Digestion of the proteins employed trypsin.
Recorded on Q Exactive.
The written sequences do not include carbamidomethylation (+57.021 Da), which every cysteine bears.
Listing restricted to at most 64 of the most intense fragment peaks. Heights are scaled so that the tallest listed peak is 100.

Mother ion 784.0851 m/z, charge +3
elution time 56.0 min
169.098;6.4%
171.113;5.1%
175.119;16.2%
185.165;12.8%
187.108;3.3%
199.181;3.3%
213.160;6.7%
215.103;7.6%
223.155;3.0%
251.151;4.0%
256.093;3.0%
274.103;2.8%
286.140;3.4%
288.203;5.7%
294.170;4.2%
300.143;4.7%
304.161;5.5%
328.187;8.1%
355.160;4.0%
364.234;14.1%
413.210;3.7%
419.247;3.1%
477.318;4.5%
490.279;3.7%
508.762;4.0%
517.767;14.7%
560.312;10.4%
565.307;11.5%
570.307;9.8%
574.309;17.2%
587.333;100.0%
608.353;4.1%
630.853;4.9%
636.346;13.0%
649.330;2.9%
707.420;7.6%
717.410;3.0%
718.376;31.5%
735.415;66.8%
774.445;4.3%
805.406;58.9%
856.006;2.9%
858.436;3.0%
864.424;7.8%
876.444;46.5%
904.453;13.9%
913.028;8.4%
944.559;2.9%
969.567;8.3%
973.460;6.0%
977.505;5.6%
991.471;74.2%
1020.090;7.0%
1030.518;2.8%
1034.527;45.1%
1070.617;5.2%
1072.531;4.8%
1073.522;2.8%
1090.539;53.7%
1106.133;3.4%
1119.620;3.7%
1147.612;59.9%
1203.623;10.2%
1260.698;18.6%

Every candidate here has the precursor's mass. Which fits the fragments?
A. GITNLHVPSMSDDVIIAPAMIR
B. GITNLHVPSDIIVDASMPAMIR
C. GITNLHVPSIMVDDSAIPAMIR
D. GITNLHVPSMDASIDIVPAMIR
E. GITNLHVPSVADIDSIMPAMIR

Select B (GITNLHVPSDIIVDASMPAMIR). For the b and y ions, the match counts are 9 for A, 21 for B, 9 for C, 9 for D and 10 for E.

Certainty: 0.90
Marked peaks:
175.119 → y1
288.203 → y2
419.247 → y3
490.279 → y4
587.333 → y5
294.170 → y5^2+
718.376 → y6
805.406 → y7
876.444 → y8
991.471 → y9
1090.539 → y10
1203.623 → y11
171.113 → b2
636.346 → b6
735.415 → b7
1034.527 → b10
517.767 → b10^2+
1147.612 → b11
574.309 → b11^2+
1260.698 → b12
630.853 → b12^2+
570.307 → y5-NH3
858.436 → y8-H2O
973.460 → y9-H2O
1072.531 → y10-H2O
1073.522 → y10-NH3
717.410 → b7-H2O
508.762 → b10-H2O^2+
565.307 → b11-H2O^2+
608.353 → a6
707.420 → a7
1119.620 → a11
169.098 → int(PA)
185.165 → int(IV-CO)
187.108 → int(VD-CO)
213.160 → int(IV)
215.103 → int(VD)
223.155 → int(LH-CO)
251.151 → int(LH)
256.093 → int(DAS-H2O)
274.103 → int(DAS)
286.140 → int(VDA)
328.187 → int(IVD)